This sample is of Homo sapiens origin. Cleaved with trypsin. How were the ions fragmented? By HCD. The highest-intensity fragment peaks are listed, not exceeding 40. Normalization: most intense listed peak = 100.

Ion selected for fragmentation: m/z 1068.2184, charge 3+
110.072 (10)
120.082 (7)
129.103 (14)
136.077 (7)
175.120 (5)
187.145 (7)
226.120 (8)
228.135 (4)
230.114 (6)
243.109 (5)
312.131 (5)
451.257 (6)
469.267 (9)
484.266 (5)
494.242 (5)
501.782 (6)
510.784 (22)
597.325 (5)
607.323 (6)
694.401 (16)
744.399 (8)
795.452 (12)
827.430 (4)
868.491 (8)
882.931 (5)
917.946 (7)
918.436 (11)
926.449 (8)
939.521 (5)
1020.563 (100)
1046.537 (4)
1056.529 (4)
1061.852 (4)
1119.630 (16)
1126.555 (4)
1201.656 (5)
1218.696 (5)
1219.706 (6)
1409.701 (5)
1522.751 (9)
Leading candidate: (ac)-LTITQFMNHPWINQSMVVPQTPLHTAR - 0.90
Molecular formula: C144H224N40O39S2
Theoretical neutral mass: 3201.6216 Da
Mass error: +3.7 ppm
From protein: MAP kinase-activated protein kinase 3 (MAPKAPK3, Q16644)
Location: 293-319
Organism: Homo sapiens
Precursor neutral mass: 3201.633 Da
Order taken from the database: L1-M16, P19-Q20, P22-L23, H24-A26
Ion assignments: immonium H = 110.072 | immonium F = 120.082 | y1 = 175.120 | PQ internal = 226.120 | IN internal = 228.135 | TQ internal = 230.114 | NQ internal = 243.109 | y4 = 484.266 | y9-H2O^2 = 501.782 | y9^2 = 510.784 | y6 = 694.401 | y7 = 795.452 | y9 = 1020.563 | y10 = 1119.630 | y11 = 1218.696 | y11+i = 1219.706